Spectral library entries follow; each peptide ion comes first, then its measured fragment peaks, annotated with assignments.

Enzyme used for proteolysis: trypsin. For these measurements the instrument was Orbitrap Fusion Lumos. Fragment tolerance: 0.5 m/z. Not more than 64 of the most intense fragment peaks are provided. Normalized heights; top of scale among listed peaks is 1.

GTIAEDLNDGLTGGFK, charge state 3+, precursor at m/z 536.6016
110.3 0.14
120.2 0.32 [imm(F)]
129.2 0.24
130.2 0.14
131.2 0.14
136.2 0.18
147.2 0.22 [y1+]
157.2 0.14
159.1 0.23 [b2+]
169.2 0.13
173.2 0.46
175.2 0.14
185.2 0.34
187.2 0.32
201.2 0.43
213.2 0.18
215.2 0.13
229.2 0.14
230.2 0.15
240.2 0.13
245.2 0.15
254.2 0.44 [b3-H2O+]
255.3 0.17
272.2 0.17 [b3+]
282.1 0.14
294.2 0.17 [y2+]
299.2 0.14
300.2 0.15
316.2 0.24
317.4 0.13
342.1 0.17
343.2 0.19 [b4+]
351.3 0.17 [y3+]
408.3 0.50 [y4+]
409.2 0.21
416.1 0.13
424.3 0.16
429.2 0.16
438.3 0.14
454.4 0.14
455.3 0.20
501.3 0.19
504.3 0.14
509.3 1.00 [y5+]
510.4 0.50
519.3 0.31
520.3 0.16
528.5 0.14
558.4 0.61
569.3 0.15
602.4 0.13
622.4 0.15 [y6+]
671.4 0.28
672.3 0.14
679.4 0.39 [y7+]
680.4 0.35
682.4 0.13 [b7-H2O+]
704.4 0.16
705.1 0.43
794.4 0.24 [y8+]
795.4 0.27
908.5 0.18 [y9+]
909.5 0.22
973.4 0.14
Assignment confidence: 99%